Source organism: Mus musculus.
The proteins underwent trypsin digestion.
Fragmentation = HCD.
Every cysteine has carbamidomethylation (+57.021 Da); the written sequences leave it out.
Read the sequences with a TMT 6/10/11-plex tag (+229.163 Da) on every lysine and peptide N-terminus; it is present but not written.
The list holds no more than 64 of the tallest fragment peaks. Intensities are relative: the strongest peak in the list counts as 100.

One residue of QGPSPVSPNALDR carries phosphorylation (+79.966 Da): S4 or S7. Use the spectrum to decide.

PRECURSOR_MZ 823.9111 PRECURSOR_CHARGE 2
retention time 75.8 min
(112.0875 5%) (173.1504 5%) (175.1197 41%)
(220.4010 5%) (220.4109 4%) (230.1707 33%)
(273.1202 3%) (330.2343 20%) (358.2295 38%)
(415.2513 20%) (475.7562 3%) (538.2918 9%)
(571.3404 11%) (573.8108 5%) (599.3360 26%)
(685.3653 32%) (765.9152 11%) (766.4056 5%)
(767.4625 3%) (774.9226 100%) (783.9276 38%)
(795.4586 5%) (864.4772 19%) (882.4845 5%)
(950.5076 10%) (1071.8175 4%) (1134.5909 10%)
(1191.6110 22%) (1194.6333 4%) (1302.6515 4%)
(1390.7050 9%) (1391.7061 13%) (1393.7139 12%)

S7 is the modified position, so the peptide reads QGPSPVS[Phospho]PNALDR. Agreement with b4 at 599.3360 and b6 at 795.4586 is found for S7 but not for S4.

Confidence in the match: 99%
Annotated peaks:
* 175.12 = y1
* 685.37 = y6
* 358.23 = b1
* 415.25 = b2
* 599.34 = b4
* 795.46 = b6
* 273.12 = y2-NH3
* 950.51 = y9-H3PO4
* 475.76 = y9-H3PO4++
* 1134.59 = y11-H3PO4
* 1191.61 = y12-H3PO4
* 864.48 = b7-H3PO4
* 330.23 = a1
* 571.34 = a4
* 767.46 = a6
* 774.92 = precursor-H3PO4++
* 112.09 = immonium R-NH3
* 230.17 = whole tag